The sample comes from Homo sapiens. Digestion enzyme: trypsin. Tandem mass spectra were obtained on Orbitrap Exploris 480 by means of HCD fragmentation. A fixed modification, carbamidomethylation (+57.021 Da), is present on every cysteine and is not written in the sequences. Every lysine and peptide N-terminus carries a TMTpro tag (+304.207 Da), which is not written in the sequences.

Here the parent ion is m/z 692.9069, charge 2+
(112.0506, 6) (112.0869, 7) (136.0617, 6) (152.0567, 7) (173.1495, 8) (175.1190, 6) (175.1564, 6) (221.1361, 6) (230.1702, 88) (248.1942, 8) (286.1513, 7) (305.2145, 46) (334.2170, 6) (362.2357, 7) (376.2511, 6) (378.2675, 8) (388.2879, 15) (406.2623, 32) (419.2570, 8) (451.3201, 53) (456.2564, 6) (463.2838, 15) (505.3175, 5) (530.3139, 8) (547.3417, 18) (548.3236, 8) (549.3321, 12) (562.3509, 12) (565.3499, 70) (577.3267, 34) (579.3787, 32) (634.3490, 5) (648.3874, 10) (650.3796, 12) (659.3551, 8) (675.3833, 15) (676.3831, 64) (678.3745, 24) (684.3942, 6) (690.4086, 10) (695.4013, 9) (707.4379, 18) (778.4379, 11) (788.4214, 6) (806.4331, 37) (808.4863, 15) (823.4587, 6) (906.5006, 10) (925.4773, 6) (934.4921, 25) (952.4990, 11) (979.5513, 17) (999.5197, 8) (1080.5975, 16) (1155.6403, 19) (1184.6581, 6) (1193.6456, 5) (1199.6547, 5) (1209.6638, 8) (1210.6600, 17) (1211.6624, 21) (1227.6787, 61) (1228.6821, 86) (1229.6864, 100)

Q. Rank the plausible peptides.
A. TGNTQQK
Match confidence: 0.99

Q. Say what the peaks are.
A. 451.3201 [y(1)], 579.3787 [y(2)], 707.4379 [y(3)], 808.4863 [y(4)], 979.5513 [y(6)], 406.2623 [b(1)], 463.2838 [b(2)], 577.3267 [b(3)], 678.3745 [b(4)], 806.4331 [b(5)], 934.4921 [b(6)], 562.3509 [y(2)-NH3], 690.4086 [y(3)-NH3], 788.4214 [b(5)-H2O], 378.2675 [a(1)], 549.3321 [a(3)], 650.3796 [a(4)], 778.4379 [a(5)], 906.5006 [a(6)], 684.3942 [precursor-NH3²⁺], 305.2145 [intact tag]

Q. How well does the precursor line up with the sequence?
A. From the calculated m/z, 692.9056, an error of +1.8 ppm follows.

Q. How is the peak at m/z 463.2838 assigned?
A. That peak, m/z 463.2838, is b(2): the first 2 residues (TG), charge 1+.

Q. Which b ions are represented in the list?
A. b1, b2, b3, b4, b5 and b6.